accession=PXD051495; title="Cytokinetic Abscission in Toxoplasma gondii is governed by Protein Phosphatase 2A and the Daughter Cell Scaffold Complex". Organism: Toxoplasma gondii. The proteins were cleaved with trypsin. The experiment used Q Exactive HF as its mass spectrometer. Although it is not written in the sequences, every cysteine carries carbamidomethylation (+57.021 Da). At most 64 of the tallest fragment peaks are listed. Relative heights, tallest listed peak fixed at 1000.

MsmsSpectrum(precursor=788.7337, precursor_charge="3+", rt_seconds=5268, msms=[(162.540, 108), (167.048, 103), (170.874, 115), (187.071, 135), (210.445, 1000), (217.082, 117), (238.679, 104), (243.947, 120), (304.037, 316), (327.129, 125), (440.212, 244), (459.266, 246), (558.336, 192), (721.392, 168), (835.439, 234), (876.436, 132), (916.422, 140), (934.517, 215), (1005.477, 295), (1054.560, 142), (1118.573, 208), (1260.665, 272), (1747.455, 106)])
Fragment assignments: 459.266 y5; 558.336 y6; 721.392 y7; 835.439 y8; 934.517 y9; 1260.665 y12; 217.082 a2
Candidate: DEGTVGEGFVIPTQVNYVGLGGR (90%)
Molecular formula: C104H162N28O35
Share of listed intensity explained: 30%
Neutral mass: 2363.179 Da
Residues the ladder does not order: D1-I11, P12-Q14, G19-R23